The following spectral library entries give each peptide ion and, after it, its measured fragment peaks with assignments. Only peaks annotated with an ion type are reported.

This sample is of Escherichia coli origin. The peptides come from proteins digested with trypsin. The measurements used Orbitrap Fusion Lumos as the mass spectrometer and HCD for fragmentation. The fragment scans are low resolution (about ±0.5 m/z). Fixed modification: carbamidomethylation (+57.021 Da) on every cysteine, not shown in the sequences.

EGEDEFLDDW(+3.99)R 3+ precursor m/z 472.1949
<120.1, 100> <imm. F>
<157.1, 8> <y1-H2O>
<158.1, 10> <y1-NH3>
<175.1, 52> <y1>
<288.2, 8> <a3>
<316.2, 9> <b3>
<348.2, 19> <y2-NH3>
<365.2, 77> <y2>
<366.2, 18> <y2 iso1>
<413.1, 19> <b4-H2O>
<431.2, 8> <b4>
<480.2, 22> <y3>
<481.2, 7> <y3 iso1>
<560.1, 8> <b5>
<595.2, 59> <y4>
<596.2, 20> <y4 iso1>
<708.3, 21> <y5>
<709.3, 12> <y5 iso1>
Probability correct: 0.90